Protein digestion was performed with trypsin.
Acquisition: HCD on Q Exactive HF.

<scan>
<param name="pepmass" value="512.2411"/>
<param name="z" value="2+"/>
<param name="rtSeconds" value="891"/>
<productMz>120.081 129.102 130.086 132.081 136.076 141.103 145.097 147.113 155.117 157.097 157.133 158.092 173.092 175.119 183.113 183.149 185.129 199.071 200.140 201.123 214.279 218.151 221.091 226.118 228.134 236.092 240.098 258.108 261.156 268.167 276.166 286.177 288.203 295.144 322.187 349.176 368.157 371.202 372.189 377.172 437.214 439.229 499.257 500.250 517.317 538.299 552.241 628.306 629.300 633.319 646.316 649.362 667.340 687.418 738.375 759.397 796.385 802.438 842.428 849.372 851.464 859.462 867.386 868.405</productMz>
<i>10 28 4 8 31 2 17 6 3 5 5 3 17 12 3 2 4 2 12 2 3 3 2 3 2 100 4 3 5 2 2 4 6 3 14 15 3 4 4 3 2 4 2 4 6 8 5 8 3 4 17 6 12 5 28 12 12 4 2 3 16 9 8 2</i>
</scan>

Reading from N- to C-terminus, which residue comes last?
Arginine, symbol R.

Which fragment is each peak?
y1 = 175.119, y2 = 322.187, y3 = 437.214, y4 = 552.241, y7 = 867.386, b2 = 157.097, y1-NH3 = 158.092, a2 = 129.102, imm(F) = 120.081

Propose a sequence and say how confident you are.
{"GVESVDDFR": "confident"}

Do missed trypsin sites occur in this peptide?
No.

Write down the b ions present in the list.
b2.

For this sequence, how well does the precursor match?
The theoretical value, m/z 512.2407, yields a relative error of +0.7 ppm.

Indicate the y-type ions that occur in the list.
y1, y2, y3, y4 and y7.